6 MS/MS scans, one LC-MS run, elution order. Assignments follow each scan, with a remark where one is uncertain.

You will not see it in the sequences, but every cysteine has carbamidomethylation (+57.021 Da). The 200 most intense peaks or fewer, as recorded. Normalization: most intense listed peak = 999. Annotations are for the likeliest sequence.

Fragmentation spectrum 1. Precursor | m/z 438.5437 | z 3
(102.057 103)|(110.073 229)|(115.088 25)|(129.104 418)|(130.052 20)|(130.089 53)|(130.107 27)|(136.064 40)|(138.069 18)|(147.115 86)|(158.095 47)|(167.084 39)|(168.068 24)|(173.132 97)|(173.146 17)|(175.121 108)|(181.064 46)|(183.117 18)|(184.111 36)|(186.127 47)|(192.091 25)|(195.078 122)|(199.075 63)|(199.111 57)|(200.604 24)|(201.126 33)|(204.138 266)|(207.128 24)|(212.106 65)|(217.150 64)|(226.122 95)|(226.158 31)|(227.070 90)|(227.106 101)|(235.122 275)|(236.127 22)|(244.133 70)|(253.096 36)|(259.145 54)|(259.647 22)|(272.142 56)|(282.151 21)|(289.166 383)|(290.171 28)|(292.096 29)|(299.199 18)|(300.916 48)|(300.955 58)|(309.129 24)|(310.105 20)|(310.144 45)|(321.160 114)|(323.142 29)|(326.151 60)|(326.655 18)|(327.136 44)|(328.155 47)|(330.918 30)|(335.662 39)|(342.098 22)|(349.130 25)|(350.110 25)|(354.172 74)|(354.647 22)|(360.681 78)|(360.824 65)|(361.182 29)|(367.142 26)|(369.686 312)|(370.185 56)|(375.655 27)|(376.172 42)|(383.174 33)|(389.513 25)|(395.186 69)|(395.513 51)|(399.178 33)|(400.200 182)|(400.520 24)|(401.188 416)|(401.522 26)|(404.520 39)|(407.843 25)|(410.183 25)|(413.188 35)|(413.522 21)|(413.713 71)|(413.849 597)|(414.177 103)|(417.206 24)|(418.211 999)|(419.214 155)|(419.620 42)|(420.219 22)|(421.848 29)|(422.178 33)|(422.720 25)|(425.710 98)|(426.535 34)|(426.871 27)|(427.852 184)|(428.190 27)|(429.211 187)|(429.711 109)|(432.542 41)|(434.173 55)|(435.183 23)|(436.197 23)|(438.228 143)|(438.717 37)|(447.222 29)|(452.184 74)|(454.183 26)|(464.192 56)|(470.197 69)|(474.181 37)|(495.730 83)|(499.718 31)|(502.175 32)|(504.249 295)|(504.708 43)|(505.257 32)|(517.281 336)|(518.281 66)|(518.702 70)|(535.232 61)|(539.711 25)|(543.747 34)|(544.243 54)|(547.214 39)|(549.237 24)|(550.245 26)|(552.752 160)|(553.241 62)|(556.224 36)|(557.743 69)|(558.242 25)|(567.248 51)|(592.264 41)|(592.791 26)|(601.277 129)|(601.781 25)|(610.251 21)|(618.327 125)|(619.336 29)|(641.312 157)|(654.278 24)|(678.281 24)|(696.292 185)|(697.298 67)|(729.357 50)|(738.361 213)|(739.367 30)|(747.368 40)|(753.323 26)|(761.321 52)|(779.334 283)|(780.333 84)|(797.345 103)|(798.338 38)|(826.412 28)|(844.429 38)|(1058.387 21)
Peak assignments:
- 175.121: y(1)
- 289.166: y(2)
- 418.211: y(3)
- 517.281: y(4)
- 259.145: y(4)^2
- 618.327: y(5)
- 747.368: y(6)
- 844.429: y(7)
- 422.720: y(7)^2
- 592.791: y(10)^2
- 227.070: b(2)
- 342.098: b(3)
- 470.197: b(4)
- 567.248: b(5)
- 696.292: b(6)
- 797.345: b(7)
- 399.178: b(7)^2
- 158.095: y(1)-NH3
- 272.142: y(2)-NH3
- 400.200: y(3)-H2O
- 401.188: y(3)-NH3
- 200.604: y(3)-H2O^2
- 729.357: y(6)-H2O
- 826.412: y(7)-H2O
- 413.713: y(7)-H2O^2
- 452.184: b(4)-H2O
- 549.237: b(5)-H2O
- 678.281: b(6)-H2O
- 779.334: b(7)-H2O
- 102.057: a(1)
- 199.075: a(2)
- 432.542: precursor-H2O^3
- 310.144: int. PET-H2O
- 328.155: int. PET
- 259.647: y(4)^2 13C
- 290.171: y(2) 13C
- 419.214: y(3) 13C
- 420.219: y(3) 13C2
- 518.281: y(4) 13C
- 697.298: b(6) 13C
- 780.333: b(7)-H2O 13C
Proposed peptide: ED[-18.0106]DKPETVENR (outside chance); alternatively EDD[-18.0106]KPETVENR (outside chance); alternatively E[-18.0106]DDKPETVENR (outside chance)
Too few site-determining ions to place the modification firmly.

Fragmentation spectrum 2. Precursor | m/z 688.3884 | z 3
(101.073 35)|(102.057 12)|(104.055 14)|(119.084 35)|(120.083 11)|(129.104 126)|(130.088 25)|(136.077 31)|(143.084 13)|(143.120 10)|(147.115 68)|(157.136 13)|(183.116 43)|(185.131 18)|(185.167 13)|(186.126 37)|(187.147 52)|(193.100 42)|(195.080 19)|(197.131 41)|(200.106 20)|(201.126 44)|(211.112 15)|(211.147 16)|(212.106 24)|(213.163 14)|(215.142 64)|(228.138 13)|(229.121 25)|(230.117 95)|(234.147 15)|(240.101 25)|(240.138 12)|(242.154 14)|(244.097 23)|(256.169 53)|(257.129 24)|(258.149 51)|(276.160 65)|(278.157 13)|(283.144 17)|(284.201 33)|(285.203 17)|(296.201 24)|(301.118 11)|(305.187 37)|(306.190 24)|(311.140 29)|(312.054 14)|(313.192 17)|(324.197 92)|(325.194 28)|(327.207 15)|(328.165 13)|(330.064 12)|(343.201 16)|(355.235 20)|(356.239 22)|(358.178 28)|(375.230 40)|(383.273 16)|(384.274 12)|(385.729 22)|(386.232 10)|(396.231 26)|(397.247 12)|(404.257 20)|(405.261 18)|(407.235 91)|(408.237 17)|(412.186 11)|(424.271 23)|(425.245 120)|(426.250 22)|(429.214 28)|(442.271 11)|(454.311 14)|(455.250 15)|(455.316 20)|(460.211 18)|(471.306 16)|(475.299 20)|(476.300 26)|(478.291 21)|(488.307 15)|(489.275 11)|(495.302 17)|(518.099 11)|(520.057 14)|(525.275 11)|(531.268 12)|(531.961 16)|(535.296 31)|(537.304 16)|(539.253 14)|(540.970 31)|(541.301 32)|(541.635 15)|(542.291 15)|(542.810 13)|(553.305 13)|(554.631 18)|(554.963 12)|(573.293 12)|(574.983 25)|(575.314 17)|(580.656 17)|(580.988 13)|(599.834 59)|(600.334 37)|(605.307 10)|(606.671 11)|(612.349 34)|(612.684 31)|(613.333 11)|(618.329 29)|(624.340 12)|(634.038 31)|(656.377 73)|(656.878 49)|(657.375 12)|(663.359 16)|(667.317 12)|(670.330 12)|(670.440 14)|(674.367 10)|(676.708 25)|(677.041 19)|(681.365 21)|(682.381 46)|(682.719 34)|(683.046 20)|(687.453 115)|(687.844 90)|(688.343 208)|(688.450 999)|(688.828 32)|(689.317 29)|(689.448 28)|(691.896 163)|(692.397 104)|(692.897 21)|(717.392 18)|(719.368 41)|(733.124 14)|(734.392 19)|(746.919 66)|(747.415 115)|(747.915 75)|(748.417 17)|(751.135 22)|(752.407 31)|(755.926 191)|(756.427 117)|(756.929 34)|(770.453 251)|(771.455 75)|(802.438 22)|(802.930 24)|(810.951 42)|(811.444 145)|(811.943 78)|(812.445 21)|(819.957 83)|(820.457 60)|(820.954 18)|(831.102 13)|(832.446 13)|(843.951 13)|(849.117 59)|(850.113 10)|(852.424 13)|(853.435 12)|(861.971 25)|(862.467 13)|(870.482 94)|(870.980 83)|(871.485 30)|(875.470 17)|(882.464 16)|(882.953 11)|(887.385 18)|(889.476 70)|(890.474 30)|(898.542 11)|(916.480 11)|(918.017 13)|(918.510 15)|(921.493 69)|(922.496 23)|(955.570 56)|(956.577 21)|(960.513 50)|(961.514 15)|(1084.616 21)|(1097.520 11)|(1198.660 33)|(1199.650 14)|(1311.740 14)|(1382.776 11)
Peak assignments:
- 147.115: y(1)
- 276.160: y(2)
- 375.230: y(3)
- 770.453: y(7)
- 385.729: y(7)^2
- 898.542: y(8)
- 955.570: y(9)
- 478.291: y(9)^2
- 1084.616: y(10)
- 542.810: y(10)^2
- 1198.660: y(11)
- 599.834: y(11)^2
- 1311.740: y(12)
- 656.377: y(12)^2
- 1382.776: y(13)
- 691.896: y(13)^2
- 755.926: y(14)^2
- 819.957: y(15)^2
- 870.482: y(16)^2
- 580.656: y(16)^3
- 211.112: b(2)
- 324.197: b(3)
- 425.245: b(4)
- 553.305: b(5)
- 681.365: b(6)
- 752.407: b(7)
- 129.104: y(1)-H2O
- 130.088: y(1)-NH3
- 258.149: y(2)-H2O
- 746.919: y(14)-H2O^2
- 747.415: y(14)-NH3^2
- 810.951: y(15)-H2O^2
- 811.444: y(15)-NH3^2
- 861.971: y(16)-NH3^2
- 918.017: y(17)-H2O^2
- 193.100: b(2)-H2O
- 407.235: b(4)-H2O
- 535.296: b(5)-H2O
- 663.359: b(6)-H2O
- 734.392: b(7)-H2O
- 183.116: a(2)
- 296.201: a(3)
- 682.381: precursor-H2O^3
- 157.136: int. AL-CO
- 185.131: int. AL
- 185.167: int. VL-CO
- 186.126: int. GK
- 187.147: int. LT-CO
- 197.131: int. LT-H2O
- 200.106: int. QA
- 201.126: int. VE-CO
- 212.106: int. TQ-H2O
- 213.163: int. VL
- 215.142: int. LT
- 228.138: int. LN
- 229.121: int. VE
- 230.117: int. TQ
- 244.097: int. NE
- 257.129: int. QQ
- 283.144: int. PAN
- 301.118: int. NEG
- 313.192: int. QAL
- 325.194: int. LTQ-H2O
- 327.207: int. NIV
- 328.165: int. QQA
- 343.201: int. LTQ
- 358.178: int. TQQ
- 396.231: int. PANI
- 429.214: int. TQQA
- 442.271: int. VLTQ
- 495.302: int. PANIV
- 101.073: Imm-Q
- 102.057: Imm-E
- 386.232: y(7)^2 13C
- 408.237: b(4)-H2O 13C
- 426.250: b(4) 13C
- 580.988: y(16)^3 13C
- 600.334: y(11)^2 13C
- 656.878: y(12)^2 13C
- 657.375: y(12)^2 13C2
- 682.719: precursor-H2O^3 13C
- 692.397: y(13)^2 13C
- 692.897: y(13)^2 13C2
- 747.915: y(14)-NH3^2 13C
- 748.417: y(14)-NH3^2 13C2
- 756.427: y(14)^2 13C
- 756.929: y(14)^2 13C2
- 771.455: y(7) 13C
- 811.943: y(15)-NH3^2 13C
- 812.445: y(15)-NH3^2 13C2
- 820.457: y(15)^2 13C
- 820.954: y(15)^2 13C2
- 862.467: y(16)-NH3^2 13C
- 870.980: y(16)^2 13C
- 871.485: y(16)^2 13C2
- 956.577: y(9) 13C
Proposed peptide: [-18.0106]-EVLTQQALNEGKPANIVEK (favoured)

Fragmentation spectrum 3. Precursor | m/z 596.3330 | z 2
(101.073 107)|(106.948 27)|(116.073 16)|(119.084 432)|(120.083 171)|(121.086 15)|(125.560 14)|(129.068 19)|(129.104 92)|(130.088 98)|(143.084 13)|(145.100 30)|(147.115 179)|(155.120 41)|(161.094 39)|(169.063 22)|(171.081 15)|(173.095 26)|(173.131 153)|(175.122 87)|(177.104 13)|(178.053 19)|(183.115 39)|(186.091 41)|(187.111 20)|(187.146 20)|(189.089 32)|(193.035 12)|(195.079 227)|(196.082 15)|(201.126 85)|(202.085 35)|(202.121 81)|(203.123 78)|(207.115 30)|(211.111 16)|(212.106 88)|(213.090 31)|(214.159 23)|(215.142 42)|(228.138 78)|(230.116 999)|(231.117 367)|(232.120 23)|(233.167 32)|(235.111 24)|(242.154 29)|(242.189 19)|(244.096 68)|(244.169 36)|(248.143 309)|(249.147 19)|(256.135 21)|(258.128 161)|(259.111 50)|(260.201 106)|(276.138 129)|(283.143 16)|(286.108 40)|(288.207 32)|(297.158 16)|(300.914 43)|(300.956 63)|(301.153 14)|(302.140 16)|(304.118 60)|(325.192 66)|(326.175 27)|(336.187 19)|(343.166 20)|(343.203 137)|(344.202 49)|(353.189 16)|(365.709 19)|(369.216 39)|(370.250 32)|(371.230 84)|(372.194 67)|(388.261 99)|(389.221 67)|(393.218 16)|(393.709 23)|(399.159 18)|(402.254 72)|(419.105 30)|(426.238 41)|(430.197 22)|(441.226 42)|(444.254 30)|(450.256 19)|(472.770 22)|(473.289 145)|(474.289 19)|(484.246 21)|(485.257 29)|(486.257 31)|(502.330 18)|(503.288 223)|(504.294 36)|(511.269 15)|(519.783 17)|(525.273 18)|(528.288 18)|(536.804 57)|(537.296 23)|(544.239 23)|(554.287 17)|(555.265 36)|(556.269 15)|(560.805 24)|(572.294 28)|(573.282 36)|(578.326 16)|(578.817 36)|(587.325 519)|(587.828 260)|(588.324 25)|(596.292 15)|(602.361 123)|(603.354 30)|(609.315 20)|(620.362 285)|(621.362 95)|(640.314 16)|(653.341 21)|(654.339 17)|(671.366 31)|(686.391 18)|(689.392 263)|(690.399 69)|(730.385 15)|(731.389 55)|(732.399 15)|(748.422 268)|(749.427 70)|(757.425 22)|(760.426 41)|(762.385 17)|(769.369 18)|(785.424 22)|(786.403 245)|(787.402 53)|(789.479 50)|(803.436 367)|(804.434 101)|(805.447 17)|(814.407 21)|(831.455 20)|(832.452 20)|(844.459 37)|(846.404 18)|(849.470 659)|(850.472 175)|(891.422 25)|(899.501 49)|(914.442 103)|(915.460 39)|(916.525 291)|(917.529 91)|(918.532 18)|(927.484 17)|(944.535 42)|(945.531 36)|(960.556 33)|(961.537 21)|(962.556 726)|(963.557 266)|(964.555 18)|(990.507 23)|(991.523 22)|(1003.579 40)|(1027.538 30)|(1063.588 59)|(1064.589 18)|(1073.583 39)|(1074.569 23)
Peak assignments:
- 147.115: y(1)
- 260.201: y(2)
- 388.261: y(3)
- 748.422: y(7)
- 849.470: y(8)
- 962.556: y(9)
- 230.116: b(2)
- 343.203: b(3)
- 444.254: b(4)
- 129.104: y(1)-H2O
- 130.088: y(1)-NH3
- 242.189: y(2)-H2O
- 370.250: y(3)-H2O
- 371.230: y(3)-NH3
- 731.389: y(7)-NH3
- 365.709: y(7)-H2O^2
- 831.455: y(8)-H2O
- 832.452: y(8)-NH3
- 212.106: b(2)-H2O
- 213.090: b(2)-NH3
- 325.192: b(3)-H2O
- 326.175: b(3)-NH3
- 426.238: b(4)-H2O
- 786.403: b(8)-H2O
- 393.709: b(8)-H2O^2
- 1027.538: b(10)-H2O
- 101.073: a(1)
- 202.121: a(2)
- 587.325: precursor-H2O^2
- 186.091: int. GQ
- 187.146: int. TL-CO
- 214.159: int. QL-CO
- 215.142: int. TL
- 242.154: int. QL
- 231.117: b(2) 13C
- 232.120: b(2) 13C2
- 587.828: precursor-H2O^2 13C
- 588.324: precursor-H2O^2 13C2
- 732.399: y(7)-NH3 13C
- 749.427: y(7) 13C
- 787.402: b(8)-H2O 13C
- 850.472: y(8) 13C
- 963.557: y(9) 13C
- 964.555: y(9) 13C2
Proposed peptide: QTLTHPS[-18.0106]GQLK (probable)
Monoisotopic mass: 1190.6408 Da | Precursor mass error: +9.0 ppm | Order not fixed by the main ion series: Q1-T2, H5-G8
Further peaks fit a co-eluting peptide: QFLNSVDQLK, 2+, precursor 596.32. Ions: b(2) 276.138, b(3) 389.221, y(4) 503.288, y(5) 602.361, y(6) 689.392, y(7) 803.436, y(8) 916.525, y(9) 1063.588

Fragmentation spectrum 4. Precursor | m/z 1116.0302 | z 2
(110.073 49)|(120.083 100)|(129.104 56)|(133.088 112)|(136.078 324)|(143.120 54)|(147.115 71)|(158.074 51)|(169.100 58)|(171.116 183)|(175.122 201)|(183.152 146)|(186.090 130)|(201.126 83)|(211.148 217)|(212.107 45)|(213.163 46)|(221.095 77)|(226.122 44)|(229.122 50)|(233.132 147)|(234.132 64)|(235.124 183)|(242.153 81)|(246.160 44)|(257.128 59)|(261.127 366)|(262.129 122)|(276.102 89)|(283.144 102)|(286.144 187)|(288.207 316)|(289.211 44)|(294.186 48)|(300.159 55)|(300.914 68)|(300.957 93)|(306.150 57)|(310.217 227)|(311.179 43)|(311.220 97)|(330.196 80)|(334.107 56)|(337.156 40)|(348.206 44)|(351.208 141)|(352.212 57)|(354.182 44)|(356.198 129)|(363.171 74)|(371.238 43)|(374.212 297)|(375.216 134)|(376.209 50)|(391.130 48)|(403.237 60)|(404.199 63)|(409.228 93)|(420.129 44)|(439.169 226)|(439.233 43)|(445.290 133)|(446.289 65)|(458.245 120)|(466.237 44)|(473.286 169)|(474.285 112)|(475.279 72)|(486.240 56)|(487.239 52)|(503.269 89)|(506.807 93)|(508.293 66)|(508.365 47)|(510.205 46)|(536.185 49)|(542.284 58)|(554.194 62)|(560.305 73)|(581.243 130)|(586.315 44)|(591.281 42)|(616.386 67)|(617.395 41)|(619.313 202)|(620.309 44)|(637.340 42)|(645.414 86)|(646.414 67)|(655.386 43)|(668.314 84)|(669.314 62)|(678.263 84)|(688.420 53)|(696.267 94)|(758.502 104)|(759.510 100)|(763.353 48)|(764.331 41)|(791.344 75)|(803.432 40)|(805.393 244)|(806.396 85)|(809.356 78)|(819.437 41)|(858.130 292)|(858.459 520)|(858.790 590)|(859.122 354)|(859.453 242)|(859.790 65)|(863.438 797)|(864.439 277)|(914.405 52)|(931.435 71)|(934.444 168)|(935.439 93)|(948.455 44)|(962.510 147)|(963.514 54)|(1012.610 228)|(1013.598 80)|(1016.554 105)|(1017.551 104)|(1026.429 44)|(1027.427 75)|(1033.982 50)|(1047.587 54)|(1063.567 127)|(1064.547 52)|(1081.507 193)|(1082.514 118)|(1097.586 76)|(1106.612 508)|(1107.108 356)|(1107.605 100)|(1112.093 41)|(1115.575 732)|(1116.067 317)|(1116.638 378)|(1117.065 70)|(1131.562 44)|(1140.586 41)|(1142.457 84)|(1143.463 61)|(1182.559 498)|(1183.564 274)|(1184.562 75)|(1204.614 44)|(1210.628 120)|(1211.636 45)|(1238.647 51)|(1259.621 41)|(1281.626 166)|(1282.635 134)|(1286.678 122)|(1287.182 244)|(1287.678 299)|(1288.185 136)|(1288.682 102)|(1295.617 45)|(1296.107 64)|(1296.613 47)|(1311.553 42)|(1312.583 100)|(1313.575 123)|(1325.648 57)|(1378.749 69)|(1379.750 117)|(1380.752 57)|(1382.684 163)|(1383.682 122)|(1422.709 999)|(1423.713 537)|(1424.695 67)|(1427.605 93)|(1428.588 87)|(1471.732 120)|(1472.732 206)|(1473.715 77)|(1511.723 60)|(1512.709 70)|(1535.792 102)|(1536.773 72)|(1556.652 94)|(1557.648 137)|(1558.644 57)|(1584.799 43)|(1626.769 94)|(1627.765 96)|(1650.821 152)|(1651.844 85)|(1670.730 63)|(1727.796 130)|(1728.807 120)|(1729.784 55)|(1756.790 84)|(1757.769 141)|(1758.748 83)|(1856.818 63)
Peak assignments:
- 175.122: y(1)
- 246.160: y(2)
- 409.228: y(3)
- 508.293: y(4)
- 637.340: y(5)
- 863.438: y(7)
- 962.510: y(8)
- 1210.628: y(10)
- 1325.648: y(11)
- 1422.709: y(12)
- 1535.792: y(13)
- 1650.821: y(14)
- 306.150: b(3)
- 363.171: b(4)
- 581.243: b(5)
- 696.267: b(6)
- 809.356: b(7)
- 678.263: b(6)-H2O
- 791.344: b(7)-H2O
- 391.130: int. GW[+31.9898]D
- 439.169: int. YGW[+31.9898]
- 510.205: int. AYGW[+31.9898]
- 554.194: int. YGW[+31.9898]D
- 120.083: Imm-F
- 136.078: Imm-Y
- 864.439: y(7) 13C
- 963.514: y(8) 13C
- 1211.636: y(10) 13C
- 1423.713: y(12) 13C
Proposed peptide: AAYGW[+31.9898]DLPDFTVPEEVYAR (probable)
Monoisotopic mass: 2230.0219 Da | Precursor mass error: +10.7 ppm | Order not fixed by the main ion series: A1-Y3, F10-T11, P13-E14
Further peaks fit a co-eluting peptide: VAANFTDETVTFEWSEDIR, 2+, precursor 1115.52. Ions: b(2) 171.116, b(3) 242.153, y(2) 288.207, b(4) 356.198, y(3) 403.237, b(5) 503.269, y(5) 619.313, y(6) 805.393, y(7) 934.444, y(8) 1081.507, y(9) 1182.559, y(10) 1281.626, y(11) 1382.684, y(12) 1511.723, y(14) 1727.796

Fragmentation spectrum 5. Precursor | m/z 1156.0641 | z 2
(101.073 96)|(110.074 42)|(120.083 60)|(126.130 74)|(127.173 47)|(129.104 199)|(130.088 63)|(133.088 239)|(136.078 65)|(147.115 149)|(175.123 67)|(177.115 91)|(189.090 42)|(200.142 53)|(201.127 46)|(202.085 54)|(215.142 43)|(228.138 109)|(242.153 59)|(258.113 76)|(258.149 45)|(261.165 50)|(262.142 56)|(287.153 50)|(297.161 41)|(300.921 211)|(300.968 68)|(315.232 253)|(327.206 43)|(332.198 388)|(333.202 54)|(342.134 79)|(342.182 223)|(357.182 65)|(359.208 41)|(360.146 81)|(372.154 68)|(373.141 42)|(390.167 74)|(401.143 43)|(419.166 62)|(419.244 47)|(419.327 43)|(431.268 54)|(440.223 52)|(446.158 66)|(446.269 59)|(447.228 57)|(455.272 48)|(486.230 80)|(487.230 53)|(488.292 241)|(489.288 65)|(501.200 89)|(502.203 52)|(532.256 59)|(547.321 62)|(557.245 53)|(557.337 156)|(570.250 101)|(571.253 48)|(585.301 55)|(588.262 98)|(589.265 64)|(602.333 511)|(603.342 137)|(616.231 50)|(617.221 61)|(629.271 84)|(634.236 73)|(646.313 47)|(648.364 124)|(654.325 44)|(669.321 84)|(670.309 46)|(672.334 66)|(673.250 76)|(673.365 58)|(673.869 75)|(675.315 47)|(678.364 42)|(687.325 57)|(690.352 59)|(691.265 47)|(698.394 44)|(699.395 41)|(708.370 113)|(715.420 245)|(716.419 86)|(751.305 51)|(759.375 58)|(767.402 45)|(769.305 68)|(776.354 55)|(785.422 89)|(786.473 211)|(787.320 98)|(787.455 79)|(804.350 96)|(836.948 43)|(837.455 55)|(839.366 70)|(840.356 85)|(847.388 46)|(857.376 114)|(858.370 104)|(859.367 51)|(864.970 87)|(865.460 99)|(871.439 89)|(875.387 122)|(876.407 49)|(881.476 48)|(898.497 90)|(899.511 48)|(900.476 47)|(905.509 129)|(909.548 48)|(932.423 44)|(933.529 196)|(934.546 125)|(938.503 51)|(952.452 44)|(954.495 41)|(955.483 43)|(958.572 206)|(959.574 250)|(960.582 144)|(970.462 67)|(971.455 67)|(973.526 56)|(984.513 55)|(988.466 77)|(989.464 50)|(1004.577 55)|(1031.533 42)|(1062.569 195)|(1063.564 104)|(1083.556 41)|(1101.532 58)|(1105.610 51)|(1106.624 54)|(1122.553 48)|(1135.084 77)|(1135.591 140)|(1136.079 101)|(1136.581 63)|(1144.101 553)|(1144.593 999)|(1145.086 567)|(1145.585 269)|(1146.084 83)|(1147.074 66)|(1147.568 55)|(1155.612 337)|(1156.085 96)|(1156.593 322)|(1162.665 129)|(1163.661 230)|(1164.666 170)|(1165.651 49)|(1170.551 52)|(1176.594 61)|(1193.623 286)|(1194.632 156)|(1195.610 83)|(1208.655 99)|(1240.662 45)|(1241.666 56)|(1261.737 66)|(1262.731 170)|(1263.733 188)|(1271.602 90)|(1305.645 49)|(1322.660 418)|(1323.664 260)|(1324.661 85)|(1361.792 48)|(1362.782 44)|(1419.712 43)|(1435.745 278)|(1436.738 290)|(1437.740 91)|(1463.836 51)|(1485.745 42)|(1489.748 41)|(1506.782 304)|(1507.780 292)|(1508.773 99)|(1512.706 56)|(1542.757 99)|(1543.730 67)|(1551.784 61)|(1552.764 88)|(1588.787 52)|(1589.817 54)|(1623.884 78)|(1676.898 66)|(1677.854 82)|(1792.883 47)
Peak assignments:
- 147.115: y(1)
- 332.198: y(3)
- 431.268: y(4)
- 488.292: y(5)
- 602.333: y(6)
- 715.420: y(7)
- 933.529: y(9)
- 1062.569: y(10)
- 1193.623: y(11)
- 1322.660: y(12)
- 1435.745: y(13)
- 1506.782: y(14)
- 1676.898: y(16)
- 189.090: b(2)
- 390.167: b(4)
- 634.236: b(6)
- 691.265: b(7)
- 804.350: b(8)
- 875.387: b(9)
- 988.466: b(10)
- 129.104: y(1)-H2O
- 130.088: y(1)-NH3
- 258.149: y(2)-NH3
- 585.301: y(6)-NH3
- 698.394: y(7)-NH3
- 1176.594: y(11)-NH3
- 1305.645: y(12)-NH3
- 1489.748: y(14)-NH3
- 372.154: b(4)-H2O
- 373.141: b(4)-NH3
- 501.200: b(5)-H2O
- 616.231: b(6)-H2O
- 617.221: b(6)-NH3
- 673.250: b(7)-H2O
- 787.320: b(8)-NH3
- 857.376: b(9)-H2O
- 970.462: b(10)-H2O
- 971.455: b(10)-NH3
- 776.354: a(8)
- 847.388: a(9)
- 242.153: int. GLA
- 342.182: int. GVGQ
- 357.182: int. DGLA
- 446.158: int. NSED
- 101.073: Imm-Q
- 120.083: Imm-F
- 333.202: y(3) 13C
- 502.203: b(5)-H2O 13C
- 699.395: y(7)-NH3 13C
- 716.419: y(7) 13C
- 989.464: b(10) 13C
- 1063.564: y(10) 13C
- 1194.632: y(11) 13C
- 1323.664: y(12) 13C
- 1324.661: y(12) 13C2
- 1436.738: y(13) 13C
- 1437.740: y(13) 13C2
- 1507.780: y(14) 13C
- 1508.773: y(14) 13C2
Proposed peptide: TSNSEDGLALEMEFAINGVGQK selected as M+1 (secure)
Monoisotopic mass: 2309.0845 Da | Order not fixed by the main ion series: T1-S2, N3-S4, E5-D6, F14-A15, G20-Q21

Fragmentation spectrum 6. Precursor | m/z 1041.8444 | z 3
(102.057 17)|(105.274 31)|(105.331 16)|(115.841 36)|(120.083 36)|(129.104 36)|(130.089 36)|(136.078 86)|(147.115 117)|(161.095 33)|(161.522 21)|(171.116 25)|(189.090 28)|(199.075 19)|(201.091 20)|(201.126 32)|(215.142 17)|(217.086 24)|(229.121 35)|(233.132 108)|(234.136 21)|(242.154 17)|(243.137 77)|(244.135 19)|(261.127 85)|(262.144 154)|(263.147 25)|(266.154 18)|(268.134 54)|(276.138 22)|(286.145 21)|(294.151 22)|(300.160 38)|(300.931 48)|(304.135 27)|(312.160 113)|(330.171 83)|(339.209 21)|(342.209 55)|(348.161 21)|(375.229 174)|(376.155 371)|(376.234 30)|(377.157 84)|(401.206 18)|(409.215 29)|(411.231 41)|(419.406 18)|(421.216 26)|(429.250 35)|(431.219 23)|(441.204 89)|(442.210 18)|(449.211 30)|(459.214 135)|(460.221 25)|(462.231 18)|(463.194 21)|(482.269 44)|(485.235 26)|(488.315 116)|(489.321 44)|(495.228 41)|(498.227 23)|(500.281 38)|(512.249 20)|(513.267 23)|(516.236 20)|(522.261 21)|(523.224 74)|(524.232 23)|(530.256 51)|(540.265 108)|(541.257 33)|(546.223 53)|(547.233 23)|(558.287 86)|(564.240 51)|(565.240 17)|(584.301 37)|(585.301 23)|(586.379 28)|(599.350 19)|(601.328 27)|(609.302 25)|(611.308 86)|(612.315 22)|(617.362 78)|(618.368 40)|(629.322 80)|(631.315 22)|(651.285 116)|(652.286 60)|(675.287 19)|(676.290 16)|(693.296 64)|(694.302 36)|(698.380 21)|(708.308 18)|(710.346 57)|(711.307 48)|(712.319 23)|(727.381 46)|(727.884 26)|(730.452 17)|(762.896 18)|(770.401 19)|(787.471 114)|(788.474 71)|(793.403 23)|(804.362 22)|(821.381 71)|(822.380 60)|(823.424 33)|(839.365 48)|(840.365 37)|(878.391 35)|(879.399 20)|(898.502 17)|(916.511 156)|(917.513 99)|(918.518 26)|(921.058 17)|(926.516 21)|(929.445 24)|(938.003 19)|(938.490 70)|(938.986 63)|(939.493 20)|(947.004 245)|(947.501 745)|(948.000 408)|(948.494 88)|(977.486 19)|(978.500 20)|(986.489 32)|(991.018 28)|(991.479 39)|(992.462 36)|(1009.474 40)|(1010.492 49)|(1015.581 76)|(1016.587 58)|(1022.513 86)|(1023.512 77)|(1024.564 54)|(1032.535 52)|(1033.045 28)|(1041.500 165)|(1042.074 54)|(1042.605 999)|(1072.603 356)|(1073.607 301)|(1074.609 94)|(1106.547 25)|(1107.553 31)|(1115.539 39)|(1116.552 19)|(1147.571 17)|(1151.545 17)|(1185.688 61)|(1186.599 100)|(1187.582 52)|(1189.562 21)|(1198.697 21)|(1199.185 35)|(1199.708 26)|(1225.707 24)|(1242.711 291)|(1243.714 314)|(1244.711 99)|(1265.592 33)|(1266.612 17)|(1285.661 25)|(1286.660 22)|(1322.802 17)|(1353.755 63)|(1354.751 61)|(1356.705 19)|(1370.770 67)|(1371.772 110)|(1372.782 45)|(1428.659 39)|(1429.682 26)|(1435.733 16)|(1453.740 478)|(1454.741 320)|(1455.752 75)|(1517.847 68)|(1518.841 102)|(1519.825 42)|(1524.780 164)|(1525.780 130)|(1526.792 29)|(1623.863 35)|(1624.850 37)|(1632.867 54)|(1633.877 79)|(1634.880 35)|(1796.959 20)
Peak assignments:
- 147.115: y(1)
- 262.144: y(2)
- 409.215: y(3)
- 1022.513: y(9)
- 1265.592: y(11)
- 1428.659: y(12)
- 171.116: b(2)
- 129.104: y(1)-H2O
- 130.089: y(1)-NH3
- 244.135: y(2)-H2O
- 793.403: y(7)-H2O
- 102.057: Imm-E
- 120.083: Imm-F
- 136.078: Imm-Y
- 263.147: y(2) 13C
- 1023.512: y(9) 13C
Proposed peptide: VALSGEGADELFAGYTIYNEPNSLAMFDK selected as M+1 (favoured)

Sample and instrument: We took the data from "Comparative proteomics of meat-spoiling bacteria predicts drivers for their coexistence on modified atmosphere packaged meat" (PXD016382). Experimental condition: material: bacterial cells; medium: meat simulation medium; time: exponential growth phase. Proteins were cut into peptides with trypsin. Spectra were acquired by HCD fragmentation; the instrument was Q Exactive HF-X.